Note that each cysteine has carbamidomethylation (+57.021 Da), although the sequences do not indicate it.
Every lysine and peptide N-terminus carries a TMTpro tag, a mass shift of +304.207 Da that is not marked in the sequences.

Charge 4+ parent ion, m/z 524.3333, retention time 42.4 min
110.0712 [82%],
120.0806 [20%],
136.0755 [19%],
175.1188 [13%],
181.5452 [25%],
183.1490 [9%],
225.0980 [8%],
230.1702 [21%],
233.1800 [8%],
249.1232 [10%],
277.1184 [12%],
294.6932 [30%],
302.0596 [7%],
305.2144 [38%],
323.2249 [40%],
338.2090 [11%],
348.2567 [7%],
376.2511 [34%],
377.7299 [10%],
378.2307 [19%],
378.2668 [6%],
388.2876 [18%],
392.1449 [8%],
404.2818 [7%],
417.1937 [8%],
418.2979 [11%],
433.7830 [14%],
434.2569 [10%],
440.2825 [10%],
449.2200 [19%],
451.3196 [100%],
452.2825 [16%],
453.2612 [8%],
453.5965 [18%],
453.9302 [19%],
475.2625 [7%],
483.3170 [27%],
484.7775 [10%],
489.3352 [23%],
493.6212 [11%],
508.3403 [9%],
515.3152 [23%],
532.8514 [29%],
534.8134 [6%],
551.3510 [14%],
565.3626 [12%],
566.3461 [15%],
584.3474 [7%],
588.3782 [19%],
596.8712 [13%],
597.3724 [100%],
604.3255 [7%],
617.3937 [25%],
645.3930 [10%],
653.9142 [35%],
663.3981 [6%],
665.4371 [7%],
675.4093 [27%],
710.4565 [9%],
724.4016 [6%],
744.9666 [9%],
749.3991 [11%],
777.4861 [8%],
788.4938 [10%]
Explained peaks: 110.0712 is immonium H, 225.0980 is int(SH), 294.6932 is y2^2, 305.2144 is cleaved tag, 338.2090 is y3^2, 433.7830 is b2^2, 451.3196 is y1, 483.3170 is b3^2, 532.8514 is b4^2, 588.3782 is y2, 597.3724 is b5^2, 653.9142 is b6^2, 675.4093 is y3, 710.4565 is b7^2, 744.9666 is b8-18^2, 788.4938 is y4
Putative IDs:
1. KEVVEILSHK	high
PTMs: only the fixed ones
Intensity explained: 46%
Bond coverage: 8 of 9
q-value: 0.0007
Neutral mass: 2093.304 Da

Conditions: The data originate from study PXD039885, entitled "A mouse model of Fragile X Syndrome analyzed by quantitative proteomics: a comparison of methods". Source organism: Mus musculus. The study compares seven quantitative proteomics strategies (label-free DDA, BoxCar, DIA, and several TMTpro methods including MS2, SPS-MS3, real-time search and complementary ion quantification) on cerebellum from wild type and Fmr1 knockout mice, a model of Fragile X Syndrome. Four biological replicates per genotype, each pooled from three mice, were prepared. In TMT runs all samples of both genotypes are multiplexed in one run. Recorded for this sample: material: cerebellum; tmt mix: wild type and Fmr1 knockout. Digestion was done with trypsin. Note that the data were acquired on Orbitrap Eclipse with HCD fragmentation.